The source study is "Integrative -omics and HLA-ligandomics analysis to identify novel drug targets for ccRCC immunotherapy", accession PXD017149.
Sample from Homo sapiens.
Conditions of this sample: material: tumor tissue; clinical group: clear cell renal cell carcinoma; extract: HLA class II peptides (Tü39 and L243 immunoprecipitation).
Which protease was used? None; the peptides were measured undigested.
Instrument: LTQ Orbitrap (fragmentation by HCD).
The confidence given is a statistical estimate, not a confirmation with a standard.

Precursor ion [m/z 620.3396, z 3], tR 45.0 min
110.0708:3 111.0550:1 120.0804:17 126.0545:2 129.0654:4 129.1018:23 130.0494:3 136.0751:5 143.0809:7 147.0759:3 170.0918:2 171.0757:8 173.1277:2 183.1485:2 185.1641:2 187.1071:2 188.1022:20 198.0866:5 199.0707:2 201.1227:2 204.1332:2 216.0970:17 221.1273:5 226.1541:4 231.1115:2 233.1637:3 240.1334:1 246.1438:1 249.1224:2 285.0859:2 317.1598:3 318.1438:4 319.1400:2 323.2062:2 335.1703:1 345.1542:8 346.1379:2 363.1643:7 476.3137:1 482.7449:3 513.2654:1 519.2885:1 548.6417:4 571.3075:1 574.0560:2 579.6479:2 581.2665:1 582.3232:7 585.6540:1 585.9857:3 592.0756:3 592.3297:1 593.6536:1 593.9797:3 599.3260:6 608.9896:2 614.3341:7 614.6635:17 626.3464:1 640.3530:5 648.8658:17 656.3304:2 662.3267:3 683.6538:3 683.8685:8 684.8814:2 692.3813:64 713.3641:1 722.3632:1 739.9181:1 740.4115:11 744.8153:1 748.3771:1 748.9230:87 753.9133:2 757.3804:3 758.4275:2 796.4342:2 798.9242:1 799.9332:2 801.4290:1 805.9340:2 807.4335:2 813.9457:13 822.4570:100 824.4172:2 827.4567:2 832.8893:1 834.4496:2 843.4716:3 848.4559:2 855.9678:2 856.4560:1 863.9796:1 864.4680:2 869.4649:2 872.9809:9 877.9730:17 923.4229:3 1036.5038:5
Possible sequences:
1. NTFISPQQRWRAKVQ, probability 0.99
Modifications: none; Chemical formula: C83H131N27O22; Calculated monoisotopic mass: 1857.9962 Da; Precursor mass error: +0.4 ppm; Matched intensity: 72%; Bond coverage: 7 of 14; Organism: Homo sapiens
Marked peaks:
120.0804  immonium F
129.0654  y1-H2O
130.0494  y1-NH3
147.0759  y1
173.1277  int IS-CO
188.1022  a2
198.0866  b2-H2O
199.0707  b2-NH3
201.1227  int IS
216.0970  b2
221.1273  int TF-CO
231.1115  int TF-H2O
246.1438  y2
249.1224  int TF
335.1703  a3
345.1542  b3-H2O
346.1379  b3-NH3
363.1643  b3
548.6417  y13^3
582.3232  y14^3
614.3341  precursor-H2O^3
614.6635  precursor-NH3^3
640.3530  y10-NH3^2
648.8658  y10^2
683.8685  y11-NH3^2
692.3813  y11^2
739.9181  y12-H2O^2
740.4115  y12-NH3^2
748.9230  y12^2
798.9242  b13-NH3^2
807.4335  b13^2
813.9457  y13-NH3^2
822.4570  y13^2
848.4559  b14-NH3^2
863.9796  y14-H2O^2
864.4680  y14-NH3^2
872.9809  y14^2